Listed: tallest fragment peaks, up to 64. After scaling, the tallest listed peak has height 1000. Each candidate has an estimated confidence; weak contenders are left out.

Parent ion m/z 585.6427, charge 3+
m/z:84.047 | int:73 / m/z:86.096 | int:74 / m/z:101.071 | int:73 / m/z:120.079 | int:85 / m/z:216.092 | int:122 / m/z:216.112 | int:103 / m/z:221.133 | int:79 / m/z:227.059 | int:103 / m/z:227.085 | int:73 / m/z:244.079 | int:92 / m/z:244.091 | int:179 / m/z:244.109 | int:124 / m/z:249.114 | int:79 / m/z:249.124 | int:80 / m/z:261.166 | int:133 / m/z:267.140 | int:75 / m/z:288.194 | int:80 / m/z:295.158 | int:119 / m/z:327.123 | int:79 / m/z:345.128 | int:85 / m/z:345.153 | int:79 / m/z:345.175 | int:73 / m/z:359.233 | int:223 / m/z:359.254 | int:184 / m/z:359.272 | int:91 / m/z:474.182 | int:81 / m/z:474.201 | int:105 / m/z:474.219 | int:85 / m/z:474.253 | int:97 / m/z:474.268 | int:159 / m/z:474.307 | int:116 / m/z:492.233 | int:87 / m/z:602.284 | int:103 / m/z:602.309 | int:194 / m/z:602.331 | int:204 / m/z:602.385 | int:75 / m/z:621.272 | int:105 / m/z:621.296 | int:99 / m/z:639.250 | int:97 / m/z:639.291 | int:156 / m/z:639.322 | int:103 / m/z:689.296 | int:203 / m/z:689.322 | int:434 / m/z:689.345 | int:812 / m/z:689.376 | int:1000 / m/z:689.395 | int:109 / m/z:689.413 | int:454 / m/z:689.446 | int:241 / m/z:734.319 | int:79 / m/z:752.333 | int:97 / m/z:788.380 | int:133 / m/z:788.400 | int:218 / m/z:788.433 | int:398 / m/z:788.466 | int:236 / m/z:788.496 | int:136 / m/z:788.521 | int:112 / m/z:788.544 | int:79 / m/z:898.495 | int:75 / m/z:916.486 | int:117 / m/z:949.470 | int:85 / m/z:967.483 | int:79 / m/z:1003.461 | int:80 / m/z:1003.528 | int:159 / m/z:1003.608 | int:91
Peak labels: 84.047 -> immonium Q-NH3, 86.096 -> immonium L/I, 101.071 -> immonium Q, 120.079 -> immonium F, 216.092 -> a2, 227.059 -> b2-NH3, 244.091 -> b2, 288.194 -> y2, 327.123 -> b3-H2O, 345.128 -> b3, 345.175 -> y6++, 359.233 -> y3, 474.201 -> b4-H2O, 474.268 -> y4, 602.331 -> y5, 621.272 -> b5-H2O, 639.291 -> b5, 689.345 -> y6, 752.333 -> b6, 788.433 -> y7, 898.495 -> y8-H2O, 916.486 -> y8, 949.470 -> b8-H2O, 967.483 -> b8, 1003.528 -> y9
ID: DQTFFLSQVSQDALR
Posterior probability: 99%
Mods: none
Mass error: +24.3 ppm
Order taken from the database: D1-Q2, L14-R15

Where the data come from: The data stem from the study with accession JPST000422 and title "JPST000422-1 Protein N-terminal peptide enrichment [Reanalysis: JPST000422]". Development of CHAMP, a method enriching protein N-terminal peptides by TrypN digestion followed by strong cation exchange chromatography without chemical derivatization. These runs are gradient SCX fractions of TrypN-digested HEK293T cell lysate peptides, each analysed by nanoLC-MS/MS to map where N-terminal and internal peptides elute. Recorded for this sample: run type: fraction series; organism: Homo sapiens; strain: HEK293T; material: cells; extract: TrypN digest, SCX salt gradient fractionation; fraction: SCX fraction 16. The protein sample was treated with trypsin for digestion. Recorded on Orbitrap Fusion Lumos.